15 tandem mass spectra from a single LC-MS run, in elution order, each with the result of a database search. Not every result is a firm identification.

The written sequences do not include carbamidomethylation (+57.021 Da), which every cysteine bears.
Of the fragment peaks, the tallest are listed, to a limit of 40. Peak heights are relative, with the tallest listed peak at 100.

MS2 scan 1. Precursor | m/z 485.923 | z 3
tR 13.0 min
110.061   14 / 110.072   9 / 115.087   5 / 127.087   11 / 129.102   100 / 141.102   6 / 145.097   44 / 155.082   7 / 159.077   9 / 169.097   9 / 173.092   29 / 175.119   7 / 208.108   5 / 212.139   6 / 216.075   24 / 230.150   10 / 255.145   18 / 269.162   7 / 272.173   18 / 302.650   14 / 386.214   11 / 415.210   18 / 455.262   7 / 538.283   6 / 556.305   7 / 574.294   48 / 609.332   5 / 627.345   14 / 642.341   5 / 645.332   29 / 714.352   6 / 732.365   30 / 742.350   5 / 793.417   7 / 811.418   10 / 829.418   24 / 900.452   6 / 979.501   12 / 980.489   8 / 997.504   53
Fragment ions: y10 at 997.504; y5 at 574.294; a2 at 145.097; y7 at 732.365; y6 at 645.332; b2 at 173.092; y8 at 829.418; y2 at 272.173; y2-NH3 at 255.145; y8^2 at 415.210; b7 at 627.345; y10-H2O at 979.501; y3 at 386.214; int TK at 230.150; int TG at 159.077; int PA at 169.097; y10-NH3 at 980.489; b6 at 556.305; b9-H2O at 793.417; y1 at 175.119; b2-H2O at 155.082; int PA-CO at 141.102; int TK-H2O at 212.139; y7-H2O at 714.352; y9 at 900.452; b7-H2O at 609.332; y13^2 at 642.341
Plausible peptides:
  ATGTKPAPSASTNPR (prob. 0.99)
Elemental formula: C60H102N20O22
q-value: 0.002

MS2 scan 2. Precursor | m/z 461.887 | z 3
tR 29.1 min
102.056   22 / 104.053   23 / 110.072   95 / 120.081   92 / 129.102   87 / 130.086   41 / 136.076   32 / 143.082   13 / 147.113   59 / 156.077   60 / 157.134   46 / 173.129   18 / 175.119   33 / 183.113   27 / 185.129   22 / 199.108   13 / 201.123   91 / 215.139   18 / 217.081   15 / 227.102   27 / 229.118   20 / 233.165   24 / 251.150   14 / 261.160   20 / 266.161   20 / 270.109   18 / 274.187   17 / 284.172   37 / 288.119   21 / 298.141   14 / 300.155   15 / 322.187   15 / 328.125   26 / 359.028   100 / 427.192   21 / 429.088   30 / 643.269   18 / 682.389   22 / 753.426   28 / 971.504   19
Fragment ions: immonium H at 110.072; y1 at 156.077; y3 at 328.125; immonium E at 102.056; y4 at 427.192; b3 at 288.119; b3-H2O at 270.109; y6 at 643.269
Plausible peptides:
  ATDIPEISEVGDH isolated at M+1 (prob. 0.90)
Elemental formula: C58H91N15O24
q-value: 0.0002

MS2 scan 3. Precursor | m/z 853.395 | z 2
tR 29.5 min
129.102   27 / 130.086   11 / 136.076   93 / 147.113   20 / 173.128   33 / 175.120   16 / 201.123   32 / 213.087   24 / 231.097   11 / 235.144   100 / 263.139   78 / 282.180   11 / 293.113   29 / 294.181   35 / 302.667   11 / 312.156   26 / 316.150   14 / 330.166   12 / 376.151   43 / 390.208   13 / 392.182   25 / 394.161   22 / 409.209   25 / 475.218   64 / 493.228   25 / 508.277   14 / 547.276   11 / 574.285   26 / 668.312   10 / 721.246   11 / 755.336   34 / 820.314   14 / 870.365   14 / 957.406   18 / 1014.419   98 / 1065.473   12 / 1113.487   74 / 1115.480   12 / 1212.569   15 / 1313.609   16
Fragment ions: a2 at 235.144; y9 at 1014.419; immonium Y at 136.076; b2 at 263.139; y10 at 1113.487; b4-H2O at 475.218; int YET-H2O at 376.151; y2 at 294.181; y6 at 755.336; int TV-CO at 173.128; int TV at 201.123; int YE at 293.113; y1-H2O at 129.102; int ETV-H2O at 312.156; b5-H2O at 574.285; b3 at 392.182; b4 at 493.228; y3 at 409.209; int ET-H2O at 213.087; int YET at 394.161; y1 at 147.113; y8 at 957.406; y12 at 1313.609; y11 at 1212.569; y4 at 508.277; y7 at 870.365; int ETV at 330.166; int ET at 231.097; y1-NH3 at 130.086; y5 at 668.312
Plausible peptides:
  VYETVVGSDSCVDFK isolated at M+1 (prob. 0.99)
Elemental formula: C74H113N17O27S
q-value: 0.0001

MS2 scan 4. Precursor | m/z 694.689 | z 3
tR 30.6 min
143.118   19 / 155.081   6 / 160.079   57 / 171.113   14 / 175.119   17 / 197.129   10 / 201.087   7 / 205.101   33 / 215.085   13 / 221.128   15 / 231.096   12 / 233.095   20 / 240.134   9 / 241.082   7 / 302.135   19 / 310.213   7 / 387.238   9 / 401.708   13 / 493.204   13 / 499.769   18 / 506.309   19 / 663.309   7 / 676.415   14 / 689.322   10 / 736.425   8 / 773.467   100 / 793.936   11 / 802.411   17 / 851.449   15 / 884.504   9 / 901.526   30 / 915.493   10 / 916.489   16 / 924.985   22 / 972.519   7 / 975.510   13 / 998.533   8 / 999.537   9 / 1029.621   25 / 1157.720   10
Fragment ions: y7 at 773.467; a2 at 205.101; y8 at 901.526; y9 at 1029.621; y16^2 at 924.985; b2 at 233.095; int GI-CO at 143.118; y4 at 506.309; y1 at 175.119; y15^2 at 851.449; int GI at 171.113; y6 at 676.415; b2-H2O at 215.085; y17^2 at 975.510; y14^2 at 793.936; y10 at 1157.720; y8-NH3 at 884.504; y7^2 at 387.238; y13^2 at 736.425; int AE at 201.087; int PG at 155.081
Plausible peptides:
  MTFDDNAEKKQPGIFALR isolated at M+1 (prob. 0.99)
Elemental formula: C92H145N25O28S
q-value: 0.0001

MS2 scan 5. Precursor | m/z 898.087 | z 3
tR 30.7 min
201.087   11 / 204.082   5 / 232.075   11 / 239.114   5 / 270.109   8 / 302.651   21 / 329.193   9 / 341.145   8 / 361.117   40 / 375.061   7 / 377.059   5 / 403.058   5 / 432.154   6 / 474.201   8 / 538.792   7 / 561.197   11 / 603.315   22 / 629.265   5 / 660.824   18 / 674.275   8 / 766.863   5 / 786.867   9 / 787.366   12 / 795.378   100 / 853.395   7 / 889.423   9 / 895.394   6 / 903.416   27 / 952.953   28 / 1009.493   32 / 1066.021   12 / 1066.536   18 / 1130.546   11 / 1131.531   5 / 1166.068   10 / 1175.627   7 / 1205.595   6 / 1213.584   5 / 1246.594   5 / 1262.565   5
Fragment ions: y14^2 at 795.378; b3 at 361.117; y18^2 at 1009.493; y17^2 at 952.953; y16^2 at 903.416; y10^2 at 603.315; y11^2 at 660.824; b7 at 787.366; y19^2 at 1066.021; b5 at 561.197; y20^2 at 1130.546; b2 at 201.087; int CA at 232.075; y21^2 at 1166.068; y3 at 329.193; y14-NH3^2 at 786.867; b6 at 674.275; int DGP at 270.109; int CAEI at 474.201; y9^2 at 538.792; b4 at 432.154; y13^2 at 766.863; int CA-CO at 204.082
Plausible peptides:
  AECAEILVTDGPDDEGKMFQRPGR isolated at M+1 (prob. 0.99)
Elemental formula: C112H179N33O40S2
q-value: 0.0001

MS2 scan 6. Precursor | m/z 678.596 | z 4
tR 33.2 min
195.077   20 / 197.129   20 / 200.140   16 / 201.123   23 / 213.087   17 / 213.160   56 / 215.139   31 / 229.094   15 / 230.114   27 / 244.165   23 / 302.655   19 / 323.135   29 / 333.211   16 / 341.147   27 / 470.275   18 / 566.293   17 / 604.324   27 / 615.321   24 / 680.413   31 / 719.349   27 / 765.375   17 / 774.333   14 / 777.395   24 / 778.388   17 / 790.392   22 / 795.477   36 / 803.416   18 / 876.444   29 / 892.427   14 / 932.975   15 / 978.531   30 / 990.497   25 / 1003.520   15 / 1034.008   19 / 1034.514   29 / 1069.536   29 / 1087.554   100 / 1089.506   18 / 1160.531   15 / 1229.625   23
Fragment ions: b2 at 213.160; y6 at 680.413; y9 at 978.531; y18^2+i at 1034.514; y19^2 at 1069.536; y15^2 at 876.444; y17^2 at 990.497; y18^2 at 1034.008; y4 at 470.275; y14-NH3^2 at 803.416; y3 at 333.211; y16^2 at 932.975
Plausible peptides:
  LVETQASDIEMLREDPSNPLHSVK isolated at M+3 (prob. 0.90)
Elemental formula: C115H190N32O41S
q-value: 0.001

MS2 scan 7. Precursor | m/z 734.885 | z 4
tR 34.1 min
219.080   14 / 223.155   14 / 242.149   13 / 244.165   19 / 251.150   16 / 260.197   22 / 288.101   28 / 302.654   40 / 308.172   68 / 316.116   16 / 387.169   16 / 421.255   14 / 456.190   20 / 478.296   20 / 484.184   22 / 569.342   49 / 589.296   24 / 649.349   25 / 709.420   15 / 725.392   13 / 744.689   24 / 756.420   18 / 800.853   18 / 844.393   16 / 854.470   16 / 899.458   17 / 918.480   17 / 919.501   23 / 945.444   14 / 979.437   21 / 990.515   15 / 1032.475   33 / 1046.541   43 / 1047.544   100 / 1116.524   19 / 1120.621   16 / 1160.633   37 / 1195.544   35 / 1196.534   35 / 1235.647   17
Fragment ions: b21^3 at 744.689; b10^2 at 589.296; y2 at 260.197; y4 at 478.296; b21^2 at 1116.524; b16-H2O^2 at 899.458; y12 at 1235.647; y11 at 1120.621; b6 at 709.420
Plausible peptides:
  KLQPEIHSEDVVTSHDGSTNGLIAFIK isolated at M+1 (prob. 0.85)
  anything else (prob. 0.15)
Elemental formula: C129H207N35O43
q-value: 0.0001

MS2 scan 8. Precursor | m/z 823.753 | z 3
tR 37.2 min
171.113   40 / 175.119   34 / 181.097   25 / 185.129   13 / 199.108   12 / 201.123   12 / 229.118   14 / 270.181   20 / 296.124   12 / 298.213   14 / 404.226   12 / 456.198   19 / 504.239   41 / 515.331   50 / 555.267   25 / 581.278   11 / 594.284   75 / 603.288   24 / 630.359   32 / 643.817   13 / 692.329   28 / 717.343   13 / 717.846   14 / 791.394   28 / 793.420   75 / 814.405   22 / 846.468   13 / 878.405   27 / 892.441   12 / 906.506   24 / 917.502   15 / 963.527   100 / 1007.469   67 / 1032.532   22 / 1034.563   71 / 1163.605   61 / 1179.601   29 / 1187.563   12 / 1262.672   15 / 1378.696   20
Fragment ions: y8 at 963.527; y6 at 793.420; b11-H2O^2 at 594.284; y9 at 1034.563; b9 at 1007.469; y10 at 1163.605; y4 at 515.331; b9^2 at 504.239; int GL at 171.113; y1 at 175.119; y5 at 630.359; b6 at 692.329; b7 at 791.394; b5 at 555.267; int PT-H2O at 181.097; b11^2 at 603.288; y7 at 906.506; b4 at 456.198; y11 at 1262.672; b13^2+i at 717.846; int VE at 229.118; b12-H2O^2 at 643.817; b13^2 at 717.343; b8 at 892.441; int PT at 199.108; int VT at 201.123; b11-H2O at 1187.563
Plausible peptides:
  NGFHVHVTDPTVEAGLYDNILR isolated at M+2 (prob. 0.99)
Elemental formula: C110H167N31O34
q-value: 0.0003

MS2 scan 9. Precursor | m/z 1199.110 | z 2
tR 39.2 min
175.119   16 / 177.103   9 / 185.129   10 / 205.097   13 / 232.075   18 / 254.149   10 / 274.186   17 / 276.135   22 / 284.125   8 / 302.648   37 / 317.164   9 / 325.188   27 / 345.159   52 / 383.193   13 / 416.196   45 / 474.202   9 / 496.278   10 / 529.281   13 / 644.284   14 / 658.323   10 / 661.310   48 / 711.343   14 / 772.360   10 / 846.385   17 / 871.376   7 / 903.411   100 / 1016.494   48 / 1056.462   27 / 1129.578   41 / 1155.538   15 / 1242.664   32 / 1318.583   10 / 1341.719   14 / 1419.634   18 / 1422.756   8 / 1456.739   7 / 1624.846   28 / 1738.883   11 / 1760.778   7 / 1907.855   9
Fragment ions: y8 at 903.411; b3 at 345.159; y5 at 661.310; y9 at 1016.494; b4 at 416.196; y10 at 1129.578; y11 at 1242.664; y15 at 1624.846; int CA at 232.075; y7 at 846.385; y1 at 175.119; y12 at 1341.719; y5-NH3 at 644.284; int PADV at 383.193; b5 at 529.281; y16 at 1738.883; b2 at 185.129; int PADVI at 496.278; b6 at 658.323; b7 at 772.360; int CAIE at 474.202; a3 at 317.164; int PAD at 284.125
Plausible peptides:
  AICAIENPADVIIIGGQPTCQR isolated at M+1 (prob. 0.98)
Elemental formula: C101H170N30O33S2
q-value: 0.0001

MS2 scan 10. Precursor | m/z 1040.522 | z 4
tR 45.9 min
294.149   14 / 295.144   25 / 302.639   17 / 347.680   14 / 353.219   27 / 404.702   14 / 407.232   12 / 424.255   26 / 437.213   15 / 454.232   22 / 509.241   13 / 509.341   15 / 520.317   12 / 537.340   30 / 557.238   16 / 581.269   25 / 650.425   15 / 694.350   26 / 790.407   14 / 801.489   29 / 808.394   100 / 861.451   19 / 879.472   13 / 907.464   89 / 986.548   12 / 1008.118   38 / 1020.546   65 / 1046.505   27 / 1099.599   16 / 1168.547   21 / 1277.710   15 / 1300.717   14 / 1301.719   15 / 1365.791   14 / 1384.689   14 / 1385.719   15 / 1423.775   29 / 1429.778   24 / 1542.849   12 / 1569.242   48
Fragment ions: b8 at 808.394; b9 at 907.464; b10 at 1020.546; y28^2 at 1569.242; y28^3 at 1046.505; b7 at 694.350; int NVIP at 424.255; b6 at 581.269; b9^2 at 454.232; y10 at 1168.547; y8 at 861.451; int PCIGE at 557.238; b11-H2O at 1099.599; b4 at 437.213; b8^2 at 404.702; b7^2 at 347.680; y7 at 790.407; a9 at 879.472
Plausible peptides:
  HALDSGLNVIPCIGELLSEREAGKTNDVCFAQMEAIAK isolated at M+2 (prob. 0.60)
  anything else (prob. 0.40)

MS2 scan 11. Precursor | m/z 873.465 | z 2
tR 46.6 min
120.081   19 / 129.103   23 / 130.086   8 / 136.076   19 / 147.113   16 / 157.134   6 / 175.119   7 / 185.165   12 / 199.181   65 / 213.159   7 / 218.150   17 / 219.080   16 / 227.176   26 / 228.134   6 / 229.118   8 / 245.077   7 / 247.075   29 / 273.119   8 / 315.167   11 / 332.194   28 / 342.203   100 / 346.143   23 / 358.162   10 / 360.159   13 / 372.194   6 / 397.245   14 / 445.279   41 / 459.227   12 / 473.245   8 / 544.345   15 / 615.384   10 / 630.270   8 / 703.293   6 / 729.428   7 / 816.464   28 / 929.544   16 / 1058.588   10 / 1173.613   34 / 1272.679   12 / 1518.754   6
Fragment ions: b3 at 342.203; a2 at 199.181; y4 at 445.279; y11 at 1173.613; int DM at 247.075; y3 at 332.194; y8 at 816.464; b2 at 227.176; y1-H2O at 129.103; int DMV at 346.143; y2 at 218.150; y9 at 929.544; int DM-CO at 219.080; y1 at 147.113; y5 at 544.345; int IDM at 360.159; int IDMV at 459.227; y12 at 1272.679; int VL-CO at 185.165; y3-NH3 at 315.167; y6 at 615.384; y10 at 1058.588; int DEL at 358.162; b4 at 473.245; int SNA at 273.119; y1-NH3 at 130.086; int ID at 229.118; int VL at 213.159; y7 at 729.428; int DE at 245.077; y14 at 1518.754; int LN at 228.134
Plausible peptides:
  LIDMVDELSNAVLNAK isolated at M+1 (prob. 0.99)
Elemental formula: C75H129N19O26S
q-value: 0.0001

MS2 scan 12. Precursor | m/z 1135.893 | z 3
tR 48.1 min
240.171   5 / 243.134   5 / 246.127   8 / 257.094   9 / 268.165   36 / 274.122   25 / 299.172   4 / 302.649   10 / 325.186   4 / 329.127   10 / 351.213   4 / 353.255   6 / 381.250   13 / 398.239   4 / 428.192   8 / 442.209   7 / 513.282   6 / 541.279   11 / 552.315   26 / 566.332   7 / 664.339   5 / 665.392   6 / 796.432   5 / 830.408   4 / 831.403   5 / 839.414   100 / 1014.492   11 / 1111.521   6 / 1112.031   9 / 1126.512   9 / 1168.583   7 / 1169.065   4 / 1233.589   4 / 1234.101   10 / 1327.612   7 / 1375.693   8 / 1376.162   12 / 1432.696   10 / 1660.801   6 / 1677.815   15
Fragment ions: y14^2 at 839.414; int PAV at 268.165; y4 at 552.315; b2 at 274.122; y14 at 1677.815; int PAVL at 381.250; y24^2 at 1376.162; b5 at 541.279; y8 at 1014.492; int CPA at 329.127; y21^2+i at 1234.101; y25^2 at 1432.696; y9-NH3 at 1126.512; y19^2+i at 1112.031; int CPAV at 428.192; a2 at 246.127; b4 at 442.209; y11 at 1327.612; a5 at 513.282; y14-NH3 at 1660.801; y19^2 at 1111.521; int PPRPSE at 664.339; y21^2 at 1233.589; y6 at 830.408; int PPR at 351.213
Plausible peptides:
  LCPAVLGQ(+0.98)VMIGVICDPPRPSEPSYDLYTR isolated at M+1 (prob. 0.90)
Elemental formula: C150H238N38O46S3

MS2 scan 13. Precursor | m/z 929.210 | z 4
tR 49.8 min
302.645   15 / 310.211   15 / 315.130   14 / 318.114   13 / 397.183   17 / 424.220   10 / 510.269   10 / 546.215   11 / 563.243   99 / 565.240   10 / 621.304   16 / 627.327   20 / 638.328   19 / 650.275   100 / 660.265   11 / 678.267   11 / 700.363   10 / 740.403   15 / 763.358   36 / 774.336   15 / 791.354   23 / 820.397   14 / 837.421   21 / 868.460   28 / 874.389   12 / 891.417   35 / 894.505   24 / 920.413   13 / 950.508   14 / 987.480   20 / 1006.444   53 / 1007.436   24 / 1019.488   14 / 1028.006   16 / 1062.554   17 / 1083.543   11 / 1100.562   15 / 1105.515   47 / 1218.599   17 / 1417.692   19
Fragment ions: y5 at 650.275; y4 at 563.243; y8 at 1006.444; y9 at 1105.515; y6 at 763.358; y7 at 891.417; b7 at 791.354; b9 at 987.480; int PNGQLQ at 638.328; y10 at 1218.599; int QPNG at 397.183; y18^2 at 1028.006; int PVL at 310.211; b7-NH3 at 774.336; b10 at 1100.562; int NEA at 315.130; y18-NH3^2 at 1019.488; int MGE at 318.114; y7-NH3 at 874.389; b10-NH3 at 1083.543; y4-NH3 at 546.215; int PNGQL at 510.269
Plausible peptides:
  ISENEAFPVLMGELQPNGQLQAQIVDQLSPMCR isolated at M+1 (prob. 0.85)
  anything else (prob. 0.15)
Elemental formula: C159H258N44O52S3
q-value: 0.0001

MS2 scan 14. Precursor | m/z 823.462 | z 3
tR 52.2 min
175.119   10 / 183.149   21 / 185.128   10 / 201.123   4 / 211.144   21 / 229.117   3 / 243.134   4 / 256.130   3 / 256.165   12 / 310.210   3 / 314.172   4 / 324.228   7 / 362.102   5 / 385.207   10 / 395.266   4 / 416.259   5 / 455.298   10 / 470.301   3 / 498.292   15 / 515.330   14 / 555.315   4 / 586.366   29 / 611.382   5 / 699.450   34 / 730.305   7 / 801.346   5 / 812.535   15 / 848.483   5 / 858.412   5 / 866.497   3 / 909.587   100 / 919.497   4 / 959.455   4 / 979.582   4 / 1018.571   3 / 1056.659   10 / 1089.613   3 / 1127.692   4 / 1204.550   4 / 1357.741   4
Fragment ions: y8 at 909.587; y6 at 699.450; y5 at 586.366; int PL-CO at 183.149; int PL at 211.144; b5 at 498.292; y7 at 812.535; y4 at 515.330; b3 at 256.165; y8^2 at 455.298; y9 at 1056.659; y1 at 175.119; b2 at 185.128; int AALE at 385.207; int PLL at 324.228; y3 at 416.259; int MDD at 362.102; b9-H2O at 848.483; b6 at 611.382; int ALE at 314.172; int PLLA at 395.266; b10 at 979.582; y12 at 1357.741; int LE at 243.134; y10 at 1127.692; b9 at 866.497; int GPT at 256.130
Plausible peptides:
  IAALEIGPTLMDDAFPLLAVQLR isolated at M+1 (prob. 0.98)
Elemental formula: C113H187N27O32S
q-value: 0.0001

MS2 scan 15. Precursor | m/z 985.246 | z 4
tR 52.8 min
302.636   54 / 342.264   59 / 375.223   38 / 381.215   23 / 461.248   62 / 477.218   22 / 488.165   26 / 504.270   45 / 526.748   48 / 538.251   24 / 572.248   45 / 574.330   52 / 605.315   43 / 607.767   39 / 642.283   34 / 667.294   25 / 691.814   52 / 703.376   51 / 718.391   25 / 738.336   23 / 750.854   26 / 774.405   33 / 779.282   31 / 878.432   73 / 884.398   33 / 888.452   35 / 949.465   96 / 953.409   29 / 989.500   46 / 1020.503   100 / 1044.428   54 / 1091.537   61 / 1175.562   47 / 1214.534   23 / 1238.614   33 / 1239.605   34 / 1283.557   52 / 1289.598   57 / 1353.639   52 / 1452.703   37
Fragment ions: y4 at 461.248; y12 at 1289.598; y5 at 574.330; y6 at 703.376; y11 at 1175.562; y9 at 989.500; y8 at 888.452; y7 at 774.405; b8 at 779.282; b5 at 488.165
Plausible peptides:
  DEAGDFGSPTLNSFLTAAALLEVLTLNGETNAELTNAR isolated at M+2 (prob. 0.85)
  anything else (prob. 0.15)
Elemental formula: C170H271N45O62
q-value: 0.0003

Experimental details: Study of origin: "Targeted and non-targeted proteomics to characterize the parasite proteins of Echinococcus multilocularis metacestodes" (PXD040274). Organism: Echinococcus multilocularis. The study characterises the proteome of in vitro grown Echinococcus multilocularis metacestodes, comparing vesicle tissue, vesicle fluid and conditioned culture medium, plus vesicle fluid from infected mice, and uses targeted proteomics to follow uptake of HA-tagged antigen B subunits. Sample conditions: material: metacestode vesicle tissue; method: nanoLC C18, Q Exactive, data-dependent label-free. Enzymatic digestion was performed using trypsin. Fragmented by HCD.